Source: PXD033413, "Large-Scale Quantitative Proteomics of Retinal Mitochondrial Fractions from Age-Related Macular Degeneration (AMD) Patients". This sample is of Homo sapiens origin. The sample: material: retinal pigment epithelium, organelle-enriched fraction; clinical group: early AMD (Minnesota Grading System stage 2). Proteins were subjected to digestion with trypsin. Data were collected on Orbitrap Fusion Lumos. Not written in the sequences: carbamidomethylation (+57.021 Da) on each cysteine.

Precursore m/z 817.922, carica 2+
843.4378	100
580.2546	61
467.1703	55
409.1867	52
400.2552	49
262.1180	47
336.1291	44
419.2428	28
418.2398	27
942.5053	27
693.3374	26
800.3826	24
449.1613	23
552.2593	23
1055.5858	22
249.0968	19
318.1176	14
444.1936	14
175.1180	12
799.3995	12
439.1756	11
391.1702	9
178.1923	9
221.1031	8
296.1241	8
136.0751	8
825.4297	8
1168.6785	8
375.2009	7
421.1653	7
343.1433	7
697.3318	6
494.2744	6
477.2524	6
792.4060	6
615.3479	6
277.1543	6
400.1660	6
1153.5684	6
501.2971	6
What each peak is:
a(2)	221.1031
b(2)	249.0968
b(3)-18	318.1176
b(3)	336.1291
int. PMN	343.1433
y(4)	400.2552
a(4)	439.1756
int. PMNT	444.1936
b(4)-18	449.1613
b(4)	467.1703
y(5)	501.2971
a(5)	552.2593
b(5)	580.2546
y(6)	615.3479
b(6)	693.3374
b(7)	792.4060
y(8)-18	825.4297
y(8)	843.4378
y(9)	942.5053
y(10)	1055.5858
y(11)	1168.6785
ID: (pyro)-QHSMILVPMNTPGVK
Conf.: secure
Calculated mass: 1633.8320 Da | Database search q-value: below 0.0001 | From protein: Acyl-CoA dehydrogenase family member 11 (ACAD11, Q709F0) | Protein positions: 566-580 | Species: Homo sapiens | Precursor neutral mass: 1633.829 Da | Order not shown by the fragments: Q1-H2, P8-M9, P12-K15